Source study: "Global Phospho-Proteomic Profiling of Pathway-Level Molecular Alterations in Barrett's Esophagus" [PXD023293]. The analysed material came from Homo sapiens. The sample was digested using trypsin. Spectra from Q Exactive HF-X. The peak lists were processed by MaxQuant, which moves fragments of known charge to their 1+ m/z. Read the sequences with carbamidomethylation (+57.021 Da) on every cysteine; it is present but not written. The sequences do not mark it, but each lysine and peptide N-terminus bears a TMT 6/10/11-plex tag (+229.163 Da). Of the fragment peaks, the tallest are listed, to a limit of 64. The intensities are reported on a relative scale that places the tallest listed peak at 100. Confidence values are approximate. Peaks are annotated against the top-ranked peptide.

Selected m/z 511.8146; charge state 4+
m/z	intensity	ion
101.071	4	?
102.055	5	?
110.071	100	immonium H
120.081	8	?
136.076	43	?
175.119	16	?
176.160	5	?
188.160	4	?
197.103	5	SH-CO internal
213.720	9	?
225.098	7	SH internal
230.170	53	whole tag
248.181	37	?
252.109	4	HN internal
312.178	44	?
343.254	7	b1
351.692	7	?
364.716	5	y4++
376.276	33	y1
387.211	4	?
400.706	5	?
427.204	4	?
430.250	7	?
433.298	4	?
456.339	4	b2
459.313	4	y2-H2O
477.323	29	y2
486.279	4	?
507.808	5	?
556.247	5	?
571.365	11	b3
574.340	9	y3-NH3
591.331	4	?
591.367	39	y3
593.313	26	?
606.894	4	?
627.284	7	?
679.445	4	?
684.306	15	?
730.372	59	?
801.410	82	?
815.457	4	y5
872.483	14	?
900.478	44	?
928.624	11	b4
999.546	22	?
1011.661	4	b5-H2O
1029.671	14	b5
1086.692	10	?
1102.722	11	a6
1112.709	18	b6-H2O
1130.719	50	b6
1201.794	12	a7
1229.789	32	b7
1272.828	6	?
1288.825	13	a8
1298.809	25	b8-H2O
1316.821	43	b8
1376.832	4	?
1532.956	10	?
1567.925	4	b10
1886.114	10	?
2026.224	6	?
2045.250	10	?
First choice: LLDKTTVSHNTK
Match confidence: 0.99
Lower-ranked matches: none found
PTMs: only the fixed ones | Chemical formula: C82[13C]12H161N20[15N]3O26 | Calculated mass: 2043.2297 Da | Bond coverage: 11 of 11 | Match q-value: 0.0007 | Protein match: NADH-cytochrome b5 reductase 1 (CYB5R1, Q9UHQ9) | Organism: Homo sapiens | Measured neutral mass: 2043.229 Da | Order taken from the database: none